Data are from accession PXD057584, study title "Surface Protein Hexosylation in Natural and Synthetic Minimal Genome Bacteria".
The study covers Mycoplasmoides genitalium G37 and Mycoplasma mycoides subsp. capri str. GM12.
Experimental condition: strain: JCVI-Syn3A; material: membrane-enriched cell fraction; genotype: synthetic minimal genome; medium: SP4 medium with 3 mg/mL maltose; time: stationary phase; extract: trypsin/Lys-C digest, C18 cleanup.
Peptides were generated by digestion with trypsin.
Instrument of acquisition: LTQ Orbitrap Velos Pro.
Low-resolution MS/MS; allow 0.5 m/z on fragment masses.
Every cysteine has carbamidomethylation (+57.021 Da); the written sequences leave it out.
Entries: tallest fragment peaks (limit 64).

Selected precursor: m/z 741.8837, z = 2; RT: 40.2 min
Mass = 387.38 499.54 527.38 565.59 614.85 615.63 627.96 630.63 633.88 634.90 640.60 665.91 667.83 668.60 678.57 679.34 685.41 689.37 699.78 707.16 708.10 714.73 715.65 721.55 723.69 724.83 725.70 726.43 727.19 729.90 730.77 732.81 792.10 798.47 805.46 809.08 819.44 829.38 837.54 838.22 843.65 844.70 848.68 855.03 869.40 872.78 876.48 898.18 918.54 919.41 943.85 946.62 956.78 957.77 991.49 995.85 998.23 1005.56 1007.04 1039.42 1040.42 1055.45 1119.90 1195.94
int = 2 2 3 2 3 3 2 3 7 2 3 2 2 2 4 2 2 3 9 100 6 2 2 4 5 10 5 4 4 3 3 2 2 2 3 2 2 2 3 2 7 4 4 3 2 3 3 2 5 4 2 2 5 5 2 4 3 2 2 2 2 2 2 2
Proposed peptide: DTFYLDNNLVLR
Confidence in the match: uncertain, 60%
Measured neutral mass: 1481.753 Da
Ion assignments: 387.38 (y3 +VLR), 843.65 (y7), 956.78 (y8 +L), 527.38 (b4), 640.60 (b5 +L), 869.40 (b7 +DN), 844.70 (y7 M+1)